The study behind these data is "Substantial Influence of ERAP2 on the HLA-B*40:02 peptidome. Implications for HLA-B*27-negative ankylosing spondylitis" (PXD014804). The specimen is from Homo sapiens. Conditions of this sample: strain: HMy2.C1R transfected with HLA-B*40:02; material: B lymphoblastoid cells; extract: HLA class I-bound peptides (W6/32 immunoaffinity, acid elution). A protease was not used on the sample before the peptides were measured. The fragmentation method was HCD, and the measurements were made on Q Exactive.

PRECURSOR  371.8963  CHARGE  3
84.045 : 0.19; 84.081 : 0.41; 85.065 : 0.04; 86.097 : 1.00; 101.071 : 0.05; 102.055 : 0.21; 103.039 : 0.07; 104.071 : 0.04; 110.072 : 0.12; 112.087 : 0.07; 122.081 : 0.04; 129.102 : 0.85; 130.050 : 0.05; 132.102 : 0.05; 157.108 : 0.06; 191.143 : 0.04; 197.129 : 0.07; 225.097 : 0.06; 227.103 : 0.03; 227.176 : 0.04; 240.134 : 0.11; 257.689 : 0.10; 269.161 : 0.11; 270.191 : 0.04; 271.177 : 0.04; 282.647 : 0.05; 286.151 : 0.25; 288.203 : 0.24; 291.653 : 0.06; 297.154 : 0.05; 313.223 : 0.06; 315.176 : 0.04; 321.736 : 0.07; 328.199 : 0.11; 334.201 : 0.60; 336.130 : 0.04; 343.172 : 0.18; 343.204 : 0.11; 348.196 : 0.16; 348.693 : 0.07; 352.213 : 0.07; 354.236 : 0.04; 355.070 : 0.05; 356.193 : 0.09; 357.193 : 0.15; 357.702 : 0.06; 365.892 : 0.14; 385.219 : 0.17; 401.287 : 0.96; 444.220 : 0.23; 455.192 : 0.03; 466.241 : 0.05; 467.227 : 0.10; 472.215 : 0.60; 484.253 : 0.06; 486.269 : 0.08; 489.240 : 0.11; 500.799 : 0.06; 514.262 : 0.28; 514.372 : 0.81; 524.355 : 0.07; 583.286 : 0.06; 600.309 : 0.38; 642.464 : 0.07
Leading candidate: REGEKLIRL
How sure: near certain
Next best: nothing close
Formula: C48H88N16O14; Calculated monoisotopic mass: 1112.6666 Da; Error: +0.4 ppm; Share of listed intensity explained: 60%; Precursor neutral mass: 1112.667 Da; Order not fixed by the main ion series: R1-E2
Matched peaks: 84.045 -> E-H2O immonium, 84.081 -> K-NH3 immonium, 86.097 -> L/I immonium, 102.055 -> E immonium, 112.087 -> R-NH3 immonium, 132.102 -> y_1, 227.176 -> internal LI, 257.689 -> y_4^2, 270.191 -> y_2-H2O, 271.177 -> y_2-NH3, 286.151 -> b_2, 288.203 -> y_2, 291.653 -> b_5-H2O^2, 313.223 -> y_5-NH3^2, 315.176 -> a_3, 321.736 -> y_5^2, 343.172 -> b_3, 348.196 -> b_6-H2O^2, 365.892 -> precursor-H2O^3, 401.287 -> y_3, 444.220 -> a_4, 455.192 -> b_4-NH3, 472.215 -> b_4, 514.372 -> y_4, 583.286 -> b_5-NH3, 600.309 -> b_5, 642.464 -> y_5
Likely interfering peptide: REVEIQSHL/3 at m/z 370.87, with 269.161 -> y_2, 356.193 -> y_3, 385.219 -> b_3, 484.253 -> y_4, 514.262 -> b_4